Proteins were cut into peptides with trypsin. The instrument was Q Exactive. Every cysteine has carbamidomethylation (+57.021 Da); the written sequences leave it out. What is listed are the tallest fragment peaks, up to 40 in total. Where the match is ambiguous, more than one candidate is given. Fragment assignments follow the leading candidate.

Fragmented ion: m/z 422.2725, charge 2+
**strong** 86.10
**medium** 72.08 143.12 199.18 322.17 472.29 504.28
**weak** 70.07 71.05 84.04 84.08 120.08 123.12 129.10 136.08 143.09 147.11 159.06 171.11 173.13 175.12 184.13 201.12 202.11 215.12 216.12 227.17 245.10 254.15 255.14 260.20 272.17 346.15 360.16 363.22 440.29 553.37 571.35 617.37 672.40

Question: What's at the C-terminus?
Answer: Residue: lysine (K).

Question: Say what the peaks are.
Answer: y1 +K at 147.11; y2 +I at 260.20; y4 +PM(ox) at 504.28; y5 +L at 617.37; b2 +II at 227.17; y1-H2O at 129.10; y4-CH4SO at 440.29; y5-CH4SO at 553.37; a2 at 199.18; immonium P at 70.07; immonium K-NH3 at 84.08; immonium L/I at 86.10

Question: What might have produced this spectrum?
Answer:
1. IILPM(ox)IK [confident]

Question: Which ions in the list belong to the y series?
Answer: y1, y2, y4 and y5.